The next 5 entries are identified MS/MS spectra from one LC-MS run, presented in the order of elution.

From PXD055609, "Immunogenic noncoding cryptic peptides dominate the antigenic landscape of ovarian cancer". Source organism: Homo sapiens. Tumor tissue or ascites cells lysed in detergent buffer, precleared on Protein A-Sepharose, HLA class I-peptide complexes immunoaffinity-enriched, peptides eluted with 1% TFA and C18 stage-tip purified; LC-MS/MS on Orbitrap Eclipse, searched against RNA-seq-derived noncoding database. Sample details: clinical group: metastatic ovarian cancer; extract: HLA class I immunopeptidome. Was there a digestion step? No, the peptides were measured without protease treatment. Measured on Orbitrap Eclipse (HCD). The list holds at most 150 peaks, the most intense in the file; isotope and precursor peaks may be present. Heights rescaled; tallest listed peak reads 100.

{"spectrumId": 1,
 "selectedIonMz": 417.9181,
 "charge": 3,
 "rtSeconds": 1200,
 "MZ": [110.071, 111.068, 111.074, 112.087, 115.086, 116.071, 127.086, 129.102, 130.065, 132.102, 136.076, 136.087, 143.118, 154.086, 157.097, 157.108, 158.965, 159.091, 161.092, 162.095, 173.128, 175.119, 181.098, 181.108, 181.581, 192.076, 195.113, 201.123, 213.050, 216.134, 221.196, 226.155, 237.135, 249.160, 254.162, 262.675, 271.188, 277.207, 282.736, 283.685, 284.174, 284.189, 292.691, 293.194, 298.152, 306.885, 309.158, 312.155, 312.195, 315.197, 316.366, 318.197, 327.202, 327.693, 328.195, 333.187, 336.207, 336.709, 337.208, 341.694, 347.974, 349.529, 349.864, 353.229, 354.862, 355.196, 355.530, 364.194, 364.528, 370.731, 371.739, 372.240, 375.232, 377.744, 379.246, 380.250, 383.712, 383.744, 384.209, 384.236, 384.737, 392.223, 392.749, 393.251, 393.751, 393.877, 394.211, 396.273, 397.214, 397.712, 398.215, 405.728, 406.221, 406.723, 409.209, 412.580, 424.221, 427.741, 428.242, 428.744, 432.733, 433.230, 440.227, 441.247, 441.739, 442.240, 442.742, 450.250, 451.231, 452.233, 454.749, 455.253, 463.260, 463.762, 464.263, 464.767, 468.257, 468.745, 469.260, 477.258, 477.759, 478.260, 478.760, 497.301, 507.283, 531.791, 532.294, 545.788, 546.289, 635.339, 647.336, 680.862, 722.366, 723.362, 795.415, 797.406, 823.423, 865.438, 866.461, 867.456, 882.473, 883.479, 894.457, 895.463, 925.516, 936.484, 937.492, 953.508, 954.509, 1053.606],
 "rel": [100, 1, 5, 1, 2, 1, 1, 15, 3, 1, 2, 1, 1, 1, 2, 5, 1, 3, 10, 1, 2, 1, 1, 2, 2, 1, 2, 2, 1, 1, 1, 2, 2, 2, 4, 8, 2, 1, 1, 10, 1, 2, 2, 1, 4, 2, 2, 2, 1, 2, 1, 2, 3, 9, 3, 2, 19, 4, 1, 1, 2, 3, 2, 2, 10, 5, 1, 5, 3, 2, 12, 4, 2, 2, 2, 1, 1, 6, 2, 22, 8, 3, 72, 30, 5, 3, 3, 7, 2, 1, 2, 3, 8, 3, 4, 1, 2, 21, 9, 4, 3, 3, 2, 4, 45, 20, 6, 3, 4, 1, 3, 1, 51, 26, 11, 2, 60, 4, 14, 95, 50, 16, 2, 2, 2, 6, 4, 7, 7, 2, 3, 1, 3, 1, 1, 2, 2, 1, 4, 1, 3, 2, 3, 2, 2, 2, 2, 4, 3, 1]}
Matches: {"RPVDPRRRSL": "98%"}
Matched intensity: 25%
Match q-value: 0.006
Peak labels: 112.087 -> imm(R-NH3), 132.102 -> y1, 201.123 -> y2-H2O, 237.135 -> b2-NH3, 254.162 -> b2, 312.155 -> internal PVD, 336.207 -> b3-NH3, 337.208 -> b3-NH3 isotope, 353.229 -> b3, 375.232 -> y3, 383.744 -> y6-H2O++, 384.236 -> y6-NH3++, 384.737 -> y6-NH3++ isotope, 392.749 -> y6++, 393.251 -> y6++ isotope, 393.751 -> y6++ 2nd isotope, 409.209 -> internal PVDP, 450.250 -> b4-H2O, 451.231 -> b4-NH3, 452.233 -> b4-NH3 isotope, 468.257 -> b4, 469.260 -> b4 isotope

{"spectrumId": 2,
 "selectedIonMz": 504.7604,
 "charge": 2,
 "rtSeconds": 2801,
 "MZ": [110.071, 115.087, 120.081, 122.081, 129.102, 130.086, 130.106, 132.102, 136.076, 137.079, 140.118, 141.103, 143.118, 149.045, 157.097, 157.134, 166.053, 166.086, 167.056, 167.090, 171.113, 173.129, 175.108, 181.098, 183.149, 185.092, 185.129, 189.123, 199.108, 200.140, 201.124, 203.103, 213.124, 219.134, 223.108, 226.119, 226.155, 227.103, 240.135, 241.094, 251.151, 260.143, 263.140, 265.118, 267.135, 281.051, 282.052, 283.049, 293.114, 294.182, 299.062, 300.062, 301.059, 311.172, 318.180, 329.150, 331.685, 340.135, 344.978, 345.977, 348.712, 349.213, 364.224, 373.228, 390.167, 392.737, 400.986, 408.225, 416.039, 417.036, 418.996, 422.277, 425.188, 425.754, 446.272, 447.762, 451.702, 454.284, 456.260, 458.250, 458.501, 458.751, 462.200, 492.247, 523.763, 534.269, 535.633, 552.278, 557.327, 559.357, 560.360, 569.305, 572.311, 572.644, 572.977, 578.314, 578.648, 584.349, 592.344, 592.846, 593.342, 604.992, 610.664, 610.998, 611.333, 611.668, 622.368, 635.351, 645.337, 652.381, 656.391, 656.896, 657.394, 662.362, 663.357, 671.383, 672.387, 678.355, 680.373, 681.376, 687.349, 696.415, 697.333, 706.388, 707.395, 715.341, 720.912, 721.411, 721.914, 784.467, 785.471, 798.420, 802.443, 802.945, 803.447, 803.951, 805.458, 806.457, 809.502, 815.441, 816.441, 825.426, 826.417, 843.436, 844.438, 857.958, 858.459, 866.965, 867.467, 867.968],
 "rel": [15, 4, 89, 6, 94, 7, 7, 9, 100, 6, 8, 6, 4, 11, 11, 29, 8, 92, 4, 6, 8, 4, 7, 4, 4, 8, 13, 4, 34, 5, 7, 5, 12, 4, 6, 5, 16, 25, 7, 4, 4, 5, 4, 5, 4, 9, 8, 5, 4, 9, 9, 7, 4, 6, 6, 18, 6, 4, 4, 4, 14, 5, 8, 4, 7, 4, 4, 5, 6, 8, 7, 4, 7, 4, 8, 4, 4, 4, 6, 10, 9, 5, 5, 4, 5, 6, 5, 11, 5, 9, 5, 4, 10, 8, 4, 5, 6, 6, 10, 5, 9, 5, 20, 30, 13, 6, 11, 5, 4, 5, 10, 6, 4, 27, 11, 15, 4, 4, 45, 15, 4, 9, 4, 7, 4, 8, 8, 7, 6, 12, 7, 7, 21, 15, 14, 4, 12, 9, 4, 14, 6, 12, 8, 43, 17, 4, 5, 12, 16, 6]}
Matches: {"KPPVNGSYF": "98%"}
Matched intensity: 34%
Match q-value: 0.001
Peak labels: 120.081 -> imm(F), 136.076 -> imm(Y), 137.079 -> imm(Y) isotope, 166.086 -> y1, 167.090 -> y1 isotope, 226.155 -> b2, 294.182 -> internal PPV, 311.172 -> internal PVN, 329.150 -> y2, 331.685 -> b7-H2O++, 408.225 -> internal PPVN, 422.277 -> b4, 552.278 -> internal PPVNGS, 652.381 -> a7, 662.362 -> b7-H2O, 680.373 -> b7, 681.376 -> b7 isotope, 815.441 -> a8, 816.441 -> a8 isotope, 825.426 -> b8-H2O, 826.417 -> b8-NH3, 843.436 -> b8, 844.438 -> b8 isotope

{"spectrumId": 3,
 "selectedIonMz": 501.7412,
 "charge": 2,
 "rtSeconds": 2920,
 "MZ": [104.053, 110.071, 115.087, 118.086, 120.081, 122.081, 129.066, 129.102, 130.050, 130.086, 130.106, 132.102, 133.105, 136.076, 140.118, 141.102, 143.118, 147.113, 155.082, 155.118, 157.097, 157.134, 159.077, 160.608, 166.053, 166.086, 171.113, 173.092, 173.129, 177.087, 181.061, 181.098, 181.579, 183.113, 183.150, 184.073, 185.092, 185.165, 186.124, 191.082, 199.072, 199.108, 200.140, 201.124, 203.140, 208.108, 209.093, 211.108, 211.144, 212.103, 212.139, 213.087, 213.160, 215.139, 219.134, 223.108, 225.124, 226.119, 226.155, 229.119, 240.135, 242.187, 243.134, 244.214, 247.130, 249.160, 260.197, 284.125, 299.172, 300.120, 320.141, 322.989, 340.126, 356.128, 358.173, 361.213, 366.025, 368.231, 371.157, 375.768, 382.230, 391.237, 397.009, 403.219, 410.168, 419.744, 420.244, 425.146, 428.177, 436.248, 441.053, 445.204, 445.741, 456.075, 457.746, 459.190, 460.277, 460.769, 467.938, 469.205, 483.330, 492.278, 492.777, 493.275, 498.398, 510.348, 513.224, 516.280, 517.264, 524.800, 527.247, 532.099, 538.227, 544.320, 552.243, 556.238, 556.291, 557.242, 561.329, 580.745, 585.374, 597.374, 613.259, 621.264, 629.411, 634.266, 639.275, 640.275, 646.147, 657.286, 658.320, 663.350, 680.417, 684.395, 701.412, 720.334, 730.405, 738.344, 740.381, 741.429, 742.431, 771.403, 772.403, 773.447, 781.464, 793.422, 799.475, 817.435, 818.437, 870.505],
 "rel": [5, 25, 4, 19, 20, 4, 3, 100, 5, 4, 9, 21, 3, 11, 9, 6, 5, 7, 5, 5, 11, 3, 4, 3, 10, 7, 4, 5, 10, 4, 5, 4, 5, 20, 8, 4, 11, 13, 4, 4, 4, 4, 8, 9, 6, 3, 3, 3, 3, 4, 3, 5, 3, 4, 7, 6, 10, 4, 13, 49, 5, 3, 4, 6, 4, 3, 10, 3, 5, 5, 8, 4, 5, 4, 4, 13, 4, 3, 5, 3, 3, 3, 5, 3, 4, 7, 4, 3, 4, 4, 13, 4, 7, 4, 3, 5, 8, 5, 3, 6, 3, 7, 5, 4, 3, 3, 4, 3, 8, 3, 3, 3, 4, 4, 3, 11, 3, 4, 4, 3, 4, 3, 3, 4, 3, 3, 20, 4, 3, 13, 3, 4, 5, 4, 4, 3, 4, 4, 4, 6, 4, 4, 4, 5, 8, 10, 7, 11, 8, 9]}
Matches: {"SPDAGQTVEV": "99%"}
Matched intensity: 17%
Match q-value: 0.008
Peak labels: 118.086 -> y1, 157.097 -> a2, 185.092 -> b2, 229.119 -> y2-H2O, 247.130 -> y2, 300.120 -> b3, 371.157 -> b4, 410.168 -> b5-H2O, 428.177 -> b5, 538.227 -> b6-H2O, 556.238 -> b6, 557.242 -> b6 isotope, 639.275 -> b7-H2O, 640.275 -> b7-H2O isotope, 657.286 -> b7, 738.344 -> b8-H2O

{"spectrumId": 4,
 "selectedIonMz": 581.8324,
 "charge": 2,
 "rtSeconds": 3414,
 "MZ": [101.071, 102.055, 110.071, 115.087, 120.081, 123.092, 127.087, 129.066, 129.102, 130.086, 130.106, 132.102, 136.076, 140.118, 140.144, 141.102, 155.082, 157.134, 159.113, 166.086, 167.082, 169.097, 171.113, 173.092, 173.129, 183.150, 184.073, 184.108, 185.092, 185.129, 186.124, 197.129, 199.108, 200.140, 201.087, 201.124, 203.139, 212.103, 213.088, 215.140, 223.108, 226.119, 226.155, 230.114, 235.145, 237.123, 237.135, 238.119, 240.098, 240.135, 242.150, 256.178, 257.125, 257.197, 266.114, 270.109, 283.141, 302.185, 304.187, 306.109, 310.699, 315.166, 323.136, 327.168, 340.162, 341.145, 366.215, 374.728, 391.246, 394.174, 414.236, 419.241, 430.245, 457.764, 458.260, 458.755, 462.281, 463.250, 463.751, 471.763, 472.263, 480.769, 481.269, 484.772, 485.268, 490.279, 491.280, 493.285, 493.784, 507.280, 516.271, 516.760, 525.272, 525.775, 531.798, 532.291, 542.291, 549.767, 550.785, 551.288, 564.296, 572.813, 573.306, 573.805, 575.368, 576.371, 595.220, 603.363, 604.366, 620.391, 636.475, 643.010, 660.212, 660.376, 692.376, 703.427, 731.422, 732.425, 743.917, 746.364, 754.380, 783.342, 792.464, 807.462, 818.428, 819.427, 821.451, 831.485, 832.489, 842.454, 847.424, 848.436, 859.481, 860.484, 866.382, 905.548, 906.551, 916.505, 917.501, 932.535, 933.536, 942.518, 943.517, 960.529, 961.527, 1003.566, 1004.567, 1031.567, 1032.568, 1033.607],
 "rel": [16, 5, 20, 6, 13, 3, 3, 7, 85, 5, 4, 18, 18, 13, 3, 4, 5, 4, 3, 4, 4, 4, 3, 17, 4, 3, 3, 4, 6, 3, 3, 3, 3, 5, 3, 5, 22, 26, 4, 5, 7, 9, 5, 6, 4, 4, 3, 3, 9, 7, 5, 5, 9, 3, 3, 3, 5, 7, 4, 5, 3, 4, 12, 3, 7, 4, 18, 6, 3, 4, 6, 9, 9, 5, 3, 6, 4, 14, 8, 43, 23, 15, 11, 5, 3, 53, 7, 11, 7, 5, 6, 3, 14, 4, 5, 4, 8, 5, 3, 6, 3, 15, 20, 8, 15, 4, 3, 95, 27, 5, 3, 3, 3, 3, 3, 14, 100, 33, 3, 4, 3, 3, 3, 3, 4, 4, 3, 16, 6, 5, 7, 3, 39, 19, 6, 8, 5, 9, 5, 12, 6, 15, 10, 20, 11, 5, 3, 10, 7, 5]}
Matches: {"RVYALQQTAL": "99%"}
Matched intensity: 58%
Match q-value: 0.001
Peak labels: 101.071 -> imm(Q), 132.102 -> y1, 136.076 -> imm(Y), 155.082 -> internal TA-H2O, 173.092 -> internal TA, 185.129 -> y2-H2O, 203.139 -> y2, 212.103 -> internal QT-H2O, 230.114 -> internal QT, 242.150 -> internal LQ, 256.178 -> b2, 257.125 -> internal QQ, 302.185 -> b5++, 304.187 -> y3, 366.215 -> b6++, 391.246 -> a3, 414.236 -> y4-H2O, 419.241 -> b3, 430.245 -> b7++, 462.281 -> a4, 471.763 -> b8-H2O++, 472.263 -> b8-H2O++ isotope, 480.769 -> b8++, 481.269 -> b8++ isotope, 490.279 -> b4, 491.280 -> b4 isotope, 507.280 -> b9-H2O++, 542.291 -> y5-H2O, 575.368 -> a5, 576.371 -> a5 isotope, 603.363 -> b5, 604.366 -> b5 isotope, 703.427 -> a6, 731.422 -> b6, 732.425 -> b6 isotope, 831.485 -> a7, 832.489 -> a7 isotope, 842.454 -> b7-NH3, 859.481 -> b7, 860.484 -> b7 isotope, 932.535 -> a8, 933.536 -> a8 isotope, 942.518 -> b8-H2O, 943.517 -> b8-H2O isotope, 960.529 -> b8, 961.527 -> b8 isotope, 1003.566 -> a9, 1004.567 -> a9 isotope, 1031.567 -> b9, 1032.568 -> b9 isotope

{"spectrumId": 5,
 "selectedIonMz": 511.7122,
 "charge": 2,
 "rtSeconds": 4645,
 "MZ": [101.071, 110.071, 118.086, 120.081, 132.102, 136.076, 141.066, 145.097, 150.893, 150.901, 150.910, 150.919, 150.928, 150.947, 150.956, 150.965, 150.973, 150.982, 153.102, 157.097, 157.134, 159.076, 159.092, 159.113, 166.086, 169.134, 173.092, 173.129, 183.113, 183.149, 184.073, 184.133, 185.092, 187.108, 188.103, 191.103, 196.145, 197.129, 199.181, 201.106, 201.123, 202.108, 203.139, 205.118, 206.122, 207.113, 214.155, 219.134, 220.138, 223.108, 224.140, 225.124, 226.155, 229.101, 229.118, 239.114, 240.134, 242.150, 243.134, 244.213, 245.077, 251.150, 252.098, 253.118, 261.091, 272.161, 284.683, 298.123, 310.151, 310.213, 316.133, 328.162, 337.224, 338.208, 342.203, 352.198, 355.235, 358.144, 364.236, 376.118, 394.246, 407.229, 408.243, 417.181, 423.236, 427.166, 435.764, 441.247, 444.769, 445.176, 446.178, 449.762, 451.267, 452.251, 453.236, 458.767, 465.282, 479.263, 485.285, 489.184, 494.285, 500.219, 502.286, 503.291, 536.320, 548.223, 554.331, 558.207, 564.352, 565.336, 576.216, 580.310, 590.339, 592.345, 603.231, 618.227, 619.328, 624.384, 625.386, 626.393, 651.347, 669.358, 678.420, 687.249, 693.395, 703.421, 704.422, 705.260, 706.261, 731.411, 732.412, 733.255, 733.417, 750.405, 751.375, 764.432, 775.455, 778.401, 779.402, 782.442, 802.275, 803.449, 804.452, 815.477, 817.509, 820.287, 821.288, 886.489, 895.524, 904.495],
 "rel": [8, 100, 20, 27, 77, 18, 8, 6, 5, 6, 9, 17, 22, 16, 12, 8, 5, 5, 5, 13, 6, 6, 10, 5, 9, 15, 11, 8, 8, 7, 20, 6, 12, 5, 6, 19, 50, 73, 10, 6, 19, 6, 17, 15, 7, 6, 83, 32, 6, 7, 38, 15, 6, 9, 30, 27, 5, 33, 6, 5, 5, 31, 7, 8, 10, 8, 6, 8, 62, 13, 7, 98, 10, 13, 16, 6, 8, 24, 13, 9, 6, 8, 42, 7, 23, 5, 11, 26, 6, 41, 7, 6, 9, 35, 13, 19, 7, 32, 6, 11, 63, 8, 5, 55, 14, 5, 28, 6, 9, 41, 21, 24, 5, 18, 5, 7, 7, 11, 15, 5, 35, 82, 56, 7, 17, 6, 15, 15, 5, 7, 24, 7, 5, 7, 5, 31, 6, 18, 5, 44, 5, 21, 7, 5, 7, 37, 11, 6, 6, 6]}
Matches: {"SPMEMEDAL": "90%"}
Matched intensity: 12%
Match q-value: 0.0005
Peak labels: 132.102 -> y1, 157.097 -> a2, 185.092 -> b2, 203.139 -> y2, 298.123 -> b3-H2O, 316.133 -> b3, 417.181 -> a4, 427.166 -> b4-H2O, 445.176 -> b4, 446.178 -> b4 isotope, 548.223 -> a5, 558.207 -> b5-H2O, 576.216 -> b5, 687.249 -> b6-H2O, 705.260 -> b6, 706.261 -> b6 isotope, 802.275 -> b7-H2O, 820.287 -> b7, 821.288 -> b7 isotope